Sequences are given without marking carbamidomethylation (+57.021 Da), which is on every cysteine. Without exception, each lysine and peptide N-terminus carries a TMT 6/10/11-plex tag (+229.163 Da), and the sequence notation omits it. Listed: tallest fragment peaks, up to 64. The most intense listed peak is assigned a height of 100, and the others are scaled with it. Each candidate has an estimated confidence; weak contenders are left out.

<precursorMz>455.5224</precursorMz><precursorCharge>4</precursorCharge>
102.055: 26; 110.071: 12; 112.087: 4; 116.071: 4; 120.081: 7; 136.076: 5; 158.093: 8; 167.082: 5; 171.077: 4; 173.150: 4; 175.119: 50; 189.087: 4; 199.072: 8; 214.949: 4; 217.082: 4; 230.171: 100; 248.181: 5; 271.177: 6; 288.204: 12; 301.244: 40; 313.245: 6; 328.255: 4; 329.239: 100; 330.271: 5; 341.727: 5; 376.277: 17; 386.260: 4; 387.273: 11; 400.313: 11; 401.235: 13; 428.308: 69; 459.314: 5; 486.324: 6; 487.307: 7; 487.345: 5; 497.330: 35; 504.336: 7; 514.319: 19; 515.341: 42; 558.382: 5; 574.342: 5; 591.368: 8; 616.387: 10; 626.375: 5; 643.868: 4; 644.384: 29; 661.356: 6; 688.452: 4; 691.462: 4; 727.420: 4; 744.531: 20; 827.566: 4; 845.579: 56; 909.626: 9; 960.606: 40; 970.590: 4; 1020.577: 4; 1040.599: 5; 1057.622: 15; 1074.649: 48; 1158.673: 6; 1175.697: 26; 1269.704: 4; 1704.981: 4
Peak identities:
- 329.239: b1
- 230.171: tag ion
- 428.308: b2
- 845.579: y5
- 175.119: y1
- 1074.649: y7
- 515.341: b3
- 960.606: y6
- 301.244: a1
- 497.330: b3-H2O
- 644.384: b4
- 1175.697: y8
- 102.055: imm(E)
- 744.531: y4
- 1057.622: y7-NH3
- 288.204: y2
- 387.273: y3
- 400.313: a2
- 616.387: a4
- 199.072: SE-H2O internal
- 158.093: y1-NH3
- 1158.673: y8-NH3
- 271.177: y2-NH3
- 459.314: TK internal
- 574.342: DTK internal
- 487.345: a3
- 558.382: TKV internal
- 626.375: b4-H2O
- 727.420: b5-H2O
- 643.868: y9-H2O 2+
- 112.087: imm(R-NH3)
- 217.082: SE internal
- 189.087: SE-CO internal
- 827.566: y5-H2O
Match: VVSETNDTKVLR
Est. probability: 0.99
Formula: C73[13C]8H141N19[15N]2O25
Monoisotopic mass: 1818.0617 Da
Intensity explained: 81%
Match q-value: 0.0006
From protein: Keratin, type I cytoskeletal 18 (KRT18, P05783)
Location: 418-429

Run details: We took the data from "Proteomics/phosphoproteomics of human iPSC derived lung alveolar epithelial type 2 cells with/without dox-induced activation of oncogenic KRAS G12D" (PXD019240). Origin (species): Homo sapiens. Conditions of this sample: strain: iPSC line with NKX2-1 GFP and SFTPC tdTomato reporters; material: iPSC-derived alveolar epithelial type 2 cells; genotype: doxycycline-inducible KRAS G12D in AAVS1; extract: whole proteome; tmt mix: doxycycline vs vehicle. Digestion enzyme: trypsin. The spectra were recorded on Q Exactive HF-X. These are deconvoluted peaks, so an ion of higher charge, the precursor included, can appear at its 1+ m/z.